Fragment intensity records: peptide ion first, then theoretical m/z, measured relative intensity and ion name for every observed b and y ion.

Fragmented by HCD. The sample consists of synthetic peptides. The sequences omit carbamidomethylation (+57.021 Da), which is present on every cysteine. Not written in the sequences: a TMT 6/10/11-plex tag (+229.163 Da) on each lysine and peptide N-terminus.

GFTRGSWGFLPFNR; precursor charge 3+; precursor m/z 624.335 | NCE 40
<peaks>
(175.119 90%) y1
(267.145 14%) y4++
(287.192 7%) b1
(289.162 10%) y2
(346.208 13%) b4++
(374.719 5%) b5++
(434.260 13%) b2
(436.230 15%) y3
(533.283 100%) y4
(535.308 17%) b3
(539.785 41%) b8++
(613.319 85%) b9++
(646.367 36%) y5
(669.861 54%) b10++
(718.388 9%) b11++
(719.373 3%) y12++
(793.436 22%) y6
(848.943 18%) b13++
(850.457 62%) y7
(1036.536 17%) y8
(1078.563 10%) b8
(1123.568 8%) y9
(1180.590 35%) y10
(1225.632 14%) b9
(1338.716 5%) b10
</peaks>

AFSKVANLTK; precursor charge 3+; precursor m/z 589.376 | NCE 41
<peaks>
(301.207 48%) b1
(376.276 78%) y1
(446.786 41%) b4++
(448.276 28%) b2
(477.323 55%) y2
(496.321 24%) b5++
(531.839 28%) b6++
(535.308 24%) b3
(588.861 100%) b7++
(590.407 35%) y3
(645.403 24%) b8++
(659.927 32%) y8++
(695.927 21%) b9++
(704.450 60%) y4
(733.461 38%) y9++
(775.488 79%) y5
(874.556 30%) y6
(1176.714 11%) b7
</peaks>

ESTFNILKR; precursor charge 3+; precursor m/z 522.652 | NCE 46
<peaks>
(175.119 97%) y1
(266.692 3%) y2++
(323.234 3%) y3++
(359.213 47%) b1
(379.776 3%) y4++
(436.798 3%) y5++
(446.245 45%) b2
(510.332 6%) y6++
(532.377 5%) y2
(547.292 100%) b3
(560.856 5%) y7++
(604.372 13%) y8++
(645.461 8%) y3
(694.361 56%) b4
(758.545 5%) y4
(808.404 97%) b5
(872.588 10%) y5
(921.488 19%) b6
(1019.656 5%) y6
(1034.572 8%) b7
(1120.704 5%) y7
(1207.736 6%) y8
</peaks>

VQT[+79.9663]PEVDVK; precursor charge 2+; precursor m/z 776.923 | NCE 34
<peaks>
(329.239 43%) b1
(376.276 40%) y1
(457.297 29%) b2
(475.344 75%) y2
(590.371 17%) y3
(638.311 2%) b3
(689.440 14%) y4
(818.482 4%) y5
(915.535 100%) y6
(963.475 2%) b6
(1078.502 7%) b7
</peaks>

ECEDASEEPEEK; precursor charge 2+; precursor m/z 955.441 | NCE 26
<peaks>
(359.213 23%) b1
(376.276 42%) y1
(505.318 28%) y2
(519.243 7%) b2
(648.286 19%) b3
(731.414 97%) y4
(763.313 100%) b4
(834.350 19%) b5
(860.456 28%) y5
(989.499 8%) y6
(1050.425 30%) b7
(1076.531 19%) y7
(1147.568 75%) y8
(1179.467 85%) b8
(1262.595 13%) y9
(1391.638 7%) y10
(1405.563 20%) b10
(1534.605 24%) b11
(1551.668 10%) y11
</peaks>

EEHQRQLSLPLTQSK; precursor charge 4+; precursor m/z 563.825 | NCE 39
<peaks>
(232.158 5%) y2++
(296.187 2%) y3++
(346.516 2%) b6+++
(346.711 2%) y4++
(359.213 3%) b1
(376.276 40%) y1
(384.210 3%) b7+++
(413.221 12%) b8+++
(450.916 3%) b9+++
(451.779 1%) y6++
(455.241 7%) b5++
(463.308 82%) y2
(483.267 2%) b10+++
(488.255 5%) b2
(519.270 7%) b6++
(554.644 2%) b12+++
(575.812 12%) b7++
(591.366 34%) y3
(597.330 6%) b13+++
(619.328 82%) b8++
(625.314 3%) b3
(675.870 100%) b9++
(692.414 22%) y4
(724.396 20%) b10++
(753.373 2%) b4
(780.938 16%) b11++
(805.498 3%) y5
(831.462 2%) b12++
(1350.733 1%) b9
</peaks>

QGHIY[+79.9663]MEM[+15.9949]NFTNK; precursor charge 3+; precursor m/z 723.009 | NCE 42
<peaks>
(120.081 10%) imm. F
(276.658 55%) b3++
(333.200 25%) b4++
(358.229 18%) b1
(376.276 43%) y1
(415.250 32%) b2
(454.715 79%) b5++
(490.319 33%) y2
(520.235 3%) b6++
(552.309 100%) b3
(584.757 4%) b7++
(591.366 32%) y3
(665.393 17%) b4
(738.435 9%) y4
(852.478 4%) y5
(908.423 5%) b5
</peaks>

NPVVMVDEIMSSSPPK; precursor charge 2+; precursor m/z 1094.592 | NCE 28
<peaks>
(344.213 39%) b1
(376.276 11%) y1
(441.266 3%) b2
(473.328 8%) y2
(540.334 19%) b3
(570.381 100%) y3
(639.403 31%) b4
(657.413 22%) y4
(744.445 11%) y5
(770.443 18%) b5
(831.477 14%) y6
(869.512 20%) b6
(962.518 17%) y7
(984.539 22%) b7
(1075.602 7%) y8
(1113.581 13%) b8
(1204.645 16%) y9
(1226.665 17%) b9
(1319.671 15%) y10
(1357.706 11%) b10
(1418.740 6%) y11
(1444.738 7%) b11
(1531.770 3%) b12
(1549.780 11%) y12
(1618.802 14%) b13
(1648.849 5%) y13
(1844.970 6%) y15
</peaks>

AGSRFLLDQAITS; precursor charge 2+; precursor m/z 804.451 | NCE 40
<peaks>
(106.050 1%) y1
(207.098 12%) y2
(358.229 2%) b2
(431.261 4%) b6++
(445.261 2%) b3
(487.803 5%) b7++
(545.316 100%) b8++
(601.362 3%) b4
(609.346 38%) b9++
(644.864 17%) b10++
(701.406 2%) b11++
(748.430 1%) b5
(860.472 2%) y8
(861.514 2%) b6
(974.598 1%) b7
(1089.625 10%) b8
(1217.684 3%) b9
(1288.721 2%) b10
</peaks>

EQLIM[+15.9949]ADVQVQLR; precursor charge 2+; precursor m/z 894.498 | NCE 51
<peaks>
(175.119 47%) y1
(288.203 8%) y2
(359.213 98%) b1
(416.262 5%) y3
(487.271 100%) b2
(515.330 6%) y4
(600.355 47%) b3
(643.389 3%) y5
(713.440 19%) b4
(742.457 18%) y6
(857.484 2%) y7
(928.521 3%) y8
</peaks>

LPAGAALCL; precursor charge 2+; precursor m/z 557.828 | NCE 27
<peaks>
(132.102 3%) y1
(292.133 94%) y2
(343.254 10%) b1
(405.217 9%) y3
(476.254 1%) y4
(511.344 3%) b3
(568.366 5%) b4
(639.403 29%) b5
(710.440 100%) b6
(772.402 1%) y8
(823.524 99%) b7
(983.555 4%) b8
</peaks>

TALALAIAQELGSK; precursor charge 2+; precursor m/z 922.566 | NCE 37
<peaks>
(331.218 40%) b1
(376.276 35%) y1
(402.255 73%) b2
(463.308 25%) y2
(515.339 80%) b3
(520.329 59%) y3
(586.376 100%) b4
(633.413 37%) y4
(699.460 64%) b5
(762.456 19%) y5
(770.497 73%) b6
(883.581 28%) b7
(890.514 17%) y6
(954.619 15%) b8
(961.552 37%) y7
(1074.636 19%) y8
(1082.677 6%) b9
(1145.673 23%) y9
(1211.720 8%) b10
(1258.757 13%) y10
(1324.804 4%) b11
(1329.794 13%) y11
(1381.825 2%) b12
(1442.878 4%) y12
(1468.857 1%) b13
(1513.915 4%) y13
</peaks>